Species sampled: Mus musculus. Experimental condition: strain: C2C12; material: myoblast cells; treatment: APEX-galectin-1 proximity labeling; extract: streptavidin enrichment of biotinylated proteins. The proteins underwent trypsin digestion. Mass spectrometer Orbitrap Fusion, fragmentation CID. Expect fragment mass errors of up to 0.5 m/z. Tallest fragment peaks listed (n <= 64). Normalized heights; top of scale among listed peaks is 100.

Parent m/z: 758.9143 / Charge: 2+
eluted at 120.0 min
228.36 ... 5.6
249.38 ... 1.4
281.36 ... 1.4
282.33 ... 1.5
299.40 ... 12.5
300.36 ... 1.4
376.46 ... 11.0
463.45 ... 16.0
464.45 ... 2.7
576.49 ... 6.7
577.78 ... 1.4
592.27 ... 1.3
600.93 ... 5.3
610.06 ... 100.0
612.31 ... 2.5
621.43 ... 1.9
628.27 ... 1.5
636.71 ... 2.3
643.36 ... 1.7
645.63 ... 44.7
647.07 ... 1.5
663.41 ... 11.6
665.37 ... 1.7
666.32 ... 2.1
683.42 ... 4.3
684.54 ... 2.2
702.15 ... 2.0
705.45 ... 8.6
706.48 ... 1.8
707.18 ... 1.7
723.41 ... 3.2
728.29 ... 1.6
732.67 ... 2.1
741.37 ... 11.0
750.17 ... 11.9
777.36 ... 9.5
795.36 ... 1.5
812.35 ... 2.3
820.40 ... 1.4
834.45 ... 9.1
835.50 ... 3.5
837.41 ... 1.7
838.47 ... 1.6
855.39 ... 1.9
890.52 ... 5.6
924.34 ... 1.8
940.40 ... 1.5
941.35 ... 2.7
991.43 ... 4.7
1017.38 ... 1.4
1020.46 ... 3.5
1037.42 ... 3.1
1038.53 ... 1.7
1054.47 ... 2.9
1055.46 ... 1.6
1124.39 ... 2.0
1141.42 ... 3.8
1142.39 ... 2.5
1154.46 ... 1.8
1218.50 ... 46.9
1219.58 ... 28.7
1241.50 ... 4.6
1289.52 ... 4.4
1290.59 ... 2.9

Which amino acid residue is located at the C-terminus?
Lysine, K.

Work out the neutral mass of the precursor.
Subtract 1.00728 from the m/z and multiply the result by 2: 1515.814 Da.

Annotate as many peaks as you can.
{"y1": 376.46, "y2": 463.45, "y3": 576.49, "y4": 705.45, "y5": 834.45, "y6": 1020.46, "y8": 1218.50, "y8^2+": 610.06, "y9^2+": 645.63, "b2": 228.36, "b3": 299.40, "b6": 683.42, "b7": 812.35, "b8": 941.35, "b9": 1054.47, "b10": 1141.42, "y8-H2O^2+": 600.93, "b6-NH3": 666.32, "b9-NH3": 1037.42, "parent-H2O^2+": 750.17, "y2 isotope": 464.45, "b6 isotope": 684.54, "y4 isotope": 706.48, "y5 isotope": 835.50, "b9-NH3 isotope": 1038.53, "b9 isotope": 1055.46, "b10 isotope": 1142.39, "y8 isotope": 1219.58}

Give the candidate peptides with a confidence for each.
1) NLAPTWEELSK(+229.16), firm, 99%

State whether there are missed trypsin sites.
It has none.